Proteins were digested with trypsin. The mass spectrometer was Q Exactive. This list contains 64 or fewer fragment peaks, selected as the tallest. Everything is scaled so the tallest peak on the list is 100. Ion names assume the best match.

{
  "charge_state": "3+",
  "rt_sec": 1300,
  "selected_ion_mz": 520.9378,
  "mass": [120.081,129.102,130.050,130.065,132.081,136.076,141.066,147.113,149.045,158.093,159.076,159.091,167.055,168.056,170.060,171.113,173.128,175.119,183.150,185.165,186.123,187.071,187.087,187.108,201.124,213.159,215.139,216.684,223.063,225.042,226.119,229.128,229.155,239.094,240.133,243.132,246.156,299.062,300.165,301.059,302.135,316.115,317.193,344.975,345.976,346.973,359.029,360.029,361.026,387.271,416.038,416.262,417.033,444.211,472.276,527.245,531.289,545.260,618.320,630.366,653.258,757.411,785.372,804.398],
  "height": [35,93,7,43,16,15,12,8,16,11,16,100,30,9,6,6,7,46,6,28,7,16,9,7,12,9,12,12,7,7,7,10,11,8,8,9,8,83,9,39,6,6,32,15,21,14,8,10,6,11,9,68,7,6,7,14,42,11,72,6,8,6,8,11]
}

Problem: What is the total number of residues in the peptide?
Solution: 14 residues in total.

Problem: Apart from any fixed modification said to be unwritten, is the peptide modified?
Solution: No, nothing to report.

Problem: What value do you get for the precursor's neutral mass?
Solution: A neutral mass of 1559.792 Da follows from (m/z − 1.00728) × 3.

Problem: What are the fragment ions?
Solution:
175.12: y1
246.16: y2
317.19: y3
416.26: y4
531.29: y5
618.32: y6
804.40: y7
213.16: b2
757.41: b7
158.09: y1-NH3
229.13: y2-NH3
300.17: y3-NH3
185.17: a2
302.14: int. SDV
316.12: int. GEE
444.21: int. KGEE
159.09: W immonium

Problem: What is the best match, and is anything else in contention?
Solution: IVKGEETWSDVAAR 99%

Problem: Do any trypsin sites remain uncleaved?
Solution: The missed-cleavage count is 1, with no cut after K3.

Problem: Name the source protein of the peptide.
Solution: glycine--tRNA ligase (AA0117_g6158, A0A4V1WRU0, Alternaria alternata), residues 634 to 647; number of other genes with the same peptide: 1.